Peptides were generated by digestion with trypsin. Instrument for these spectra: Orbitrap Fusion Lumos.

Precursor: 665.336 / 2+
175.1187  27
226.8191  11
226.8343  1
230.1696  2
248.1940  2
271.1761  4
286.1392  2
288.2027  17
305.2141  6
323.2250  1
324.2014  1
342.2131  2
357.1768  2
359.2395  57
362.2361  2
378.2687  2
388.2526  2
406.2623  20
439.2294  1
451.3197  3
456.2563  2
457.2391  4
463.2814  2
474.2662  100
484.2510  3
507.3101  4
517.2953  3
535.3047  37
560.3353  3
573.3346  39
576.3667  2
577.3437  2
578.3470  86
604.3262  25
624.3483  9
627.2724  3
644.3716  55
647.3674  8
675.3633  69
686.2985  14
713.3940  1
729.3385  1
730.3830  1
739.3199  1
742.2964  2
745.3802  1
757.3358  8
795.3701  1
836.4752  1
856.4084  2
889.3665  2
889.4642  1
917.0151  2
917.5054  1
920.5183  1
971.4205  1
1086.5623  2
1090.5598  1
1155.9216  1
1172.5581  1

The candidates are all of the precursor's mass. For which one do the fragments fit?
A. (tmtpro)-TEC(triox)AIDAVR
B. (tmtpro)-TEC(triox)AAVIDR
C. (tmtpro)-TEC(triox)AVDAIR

Best fit: C
How many b and y ions match? 8 for A, 8 for B and 12 for C.

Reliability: 0.90
Ion assignments: 175.1187 [y1] | 271.1761 [y2-NH3] | 286.1392 [AVD internal] | 288.2027 [y2] | 305.2141 [intact tag] | 342.2131 [y3-NH3] | 357.1768 [AVDA internal] | 359.2395 [y3] | 378.2687 [a1] | 406.2623 [b1] | 456.2563 [y4-H2O] | 457.2391 [y4-NH3] | 474.2662 [y4] | 507.3101 [a2] | 517.2953 [b2-H2O] | 535.3047 [b2] | 573.3346 [y5] | 644.3716 [y6] | 686.2985 [b3] | 729.3385 [a4] | 739.3199 [b4-H2O] | 757.3358 [b4] | 795.3701 [y7] | 856.4084 [b5]